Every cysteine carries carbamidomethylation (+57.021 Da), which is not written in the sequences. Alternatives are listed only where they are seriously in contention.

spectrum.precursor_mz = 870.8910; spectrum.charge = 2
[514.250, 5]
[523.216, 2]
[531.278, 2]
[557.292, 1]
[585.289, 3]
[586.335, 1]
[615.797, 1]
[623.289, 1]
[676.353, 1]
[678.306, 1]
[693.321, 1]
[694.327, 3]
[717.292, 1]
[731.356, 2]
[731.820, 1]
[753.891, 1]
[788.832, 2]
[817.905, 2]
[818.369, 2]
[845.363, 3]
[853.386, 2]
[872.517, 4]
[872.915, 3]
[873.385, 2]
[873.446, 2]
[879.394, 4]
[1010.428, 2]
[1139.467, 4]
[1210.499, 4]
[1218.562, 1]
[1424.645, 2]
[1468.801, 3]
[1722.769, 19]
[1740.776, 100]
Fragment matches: 523.216 -> y4 | 693.321 -> y6 | 879.394 -> y8 | 1010.428 -> y9 | 1139.467 -> y10 | 1210.499 -> y11 | 1424.645 -> y12 | 531.278 -> b4 | 731.356 -> b6 | 1218.562 -> b11 | 514.250 -> b4-NH3 | 585.289 -> b5-NH3 | 845.363 -> b7-NH3 | 788.832 -> b14-H2O^2 | 1740.776 -> precursor
Best match: QSTK(hib)AEMDAAVESCK
Conf.: 90%
Molecular formula: C69H117N19O29S2 | Mass error: -1.8 ppm | Share of listed intensity explained: 72% | Backbone bonds with an ion: 7 of 14 | Protein: Methylmalonate-semialdehyde/malonate-semialdehyde dehydrogenase [acylating], mitochondrial (Aldh6a1, Q9EQ20) | Taxon: Mus musculus | Cleavage: one end was not made by the enzyme | Residues whose order the peaks leave open: Q1-T3, D8-A9, A10-V11, E12-K15

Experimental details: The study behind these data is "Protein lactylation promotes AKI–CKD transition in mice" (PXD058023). Sample organism: Mus musculus. Sample conditions: material: kidney. Peptides were produced with trypsin as the protease. The instrument used was timsTOF Pro. Where isotope peaks gave a fragment's charge, it was converted to its singly charged m/z.